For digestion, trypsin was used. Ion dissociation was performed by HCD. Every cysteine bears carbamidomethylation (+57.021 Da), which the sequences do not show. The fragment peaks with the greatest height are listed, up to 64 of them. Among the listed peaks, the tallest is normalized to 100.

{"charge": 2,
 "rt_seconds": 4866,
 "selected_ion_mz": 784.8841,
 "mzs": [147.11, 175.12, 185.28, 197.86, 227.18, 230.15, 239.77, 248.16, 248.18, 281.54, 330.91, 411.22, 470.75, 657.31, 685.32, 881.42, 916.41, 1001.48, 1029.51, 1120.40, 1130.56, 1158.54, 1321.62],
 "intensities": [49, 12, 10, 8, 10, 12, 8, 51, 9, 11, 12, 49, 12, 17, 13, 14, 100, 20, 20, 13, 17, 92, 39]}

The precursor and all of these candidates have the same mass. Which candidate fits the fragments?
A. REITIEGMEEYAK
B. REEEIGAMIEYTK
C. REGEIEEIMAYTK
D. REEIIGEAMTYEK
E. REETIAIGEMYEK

Choice B (REEEIGAMIEYTK). In terms of matched b and y ions, the counts are 1 for A, 8 for B, 5 for C, 3 for D and 2 for E.

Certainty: 0.99
Annotated peaks:
916.41 → b8+
1158.54 → b10+
248.16 → y2+
411.22 → y3+
147.11 → y1+
1321.62 → b11+
1029.51 → b9+
657.31 → b5+
230.15 → y2-H2O+